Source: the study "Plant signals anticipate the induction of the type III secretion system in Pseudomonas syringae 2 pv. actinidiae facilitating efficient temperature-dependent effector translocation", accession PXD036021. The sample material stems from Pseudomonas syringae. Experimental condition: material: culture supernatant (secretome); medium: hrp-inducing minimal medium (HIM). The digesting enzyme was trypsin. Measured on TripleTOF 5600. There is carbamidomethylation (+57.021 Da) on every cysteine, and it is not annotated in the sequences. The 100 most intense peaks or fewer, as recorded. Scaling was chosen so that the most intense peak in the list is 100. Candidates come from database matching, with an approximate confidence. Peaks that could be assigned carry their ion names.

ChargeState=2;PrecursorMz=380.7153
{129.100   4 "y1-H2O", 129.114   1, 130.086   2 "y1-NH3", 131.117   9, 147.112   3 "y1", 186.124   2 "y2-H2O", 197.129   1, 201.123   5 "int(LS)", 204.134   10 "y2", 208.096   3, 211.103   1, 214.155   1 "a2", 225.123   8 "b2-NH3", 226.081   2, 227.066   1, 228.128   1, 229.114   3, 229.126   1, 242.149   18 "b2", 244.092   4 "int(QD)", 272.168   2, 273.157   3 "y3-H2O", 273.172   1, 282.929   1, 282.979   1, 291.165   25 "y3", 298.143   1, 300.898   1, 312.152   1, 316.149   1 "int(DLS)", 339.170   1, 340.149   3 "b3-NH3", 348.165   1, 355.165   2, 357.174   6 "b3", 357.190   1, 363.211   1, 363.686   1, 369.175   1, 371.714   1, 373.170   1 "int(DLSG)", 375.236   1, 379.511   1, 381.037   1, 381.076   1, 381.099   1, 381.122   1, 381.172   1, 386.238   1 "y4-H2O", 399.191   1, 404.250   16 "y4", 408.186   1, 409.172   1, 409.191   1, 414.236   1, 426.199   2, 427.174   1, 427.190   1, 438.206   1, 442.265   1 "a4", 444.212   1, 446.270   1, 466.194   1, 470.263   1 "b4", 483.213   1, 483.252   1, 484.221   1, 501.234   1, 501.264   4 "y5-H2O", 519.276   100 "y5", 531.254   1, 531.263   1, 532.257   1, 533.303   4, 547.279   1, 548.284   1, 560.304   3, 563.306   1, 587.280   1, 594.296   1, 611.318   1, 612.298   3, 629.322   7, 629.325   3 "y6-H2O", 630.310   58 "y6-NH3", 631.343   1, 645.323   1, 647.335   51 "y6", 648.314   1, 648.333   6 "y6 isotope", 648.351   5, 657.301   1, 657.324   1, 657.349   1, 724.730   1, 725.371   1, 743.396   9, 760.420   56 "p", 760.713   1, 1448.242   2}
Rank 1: LQDLSGK
Match confidence: 99%
Modifications: none | Formula: C32H57N9O12 | Calculated monoisotopic mass: 759.4127 Da | Mass error: +4.4 ppm | Matched intensity: 78% | Cleavages seen: 6 of 6 | Residues the ladder does not order: none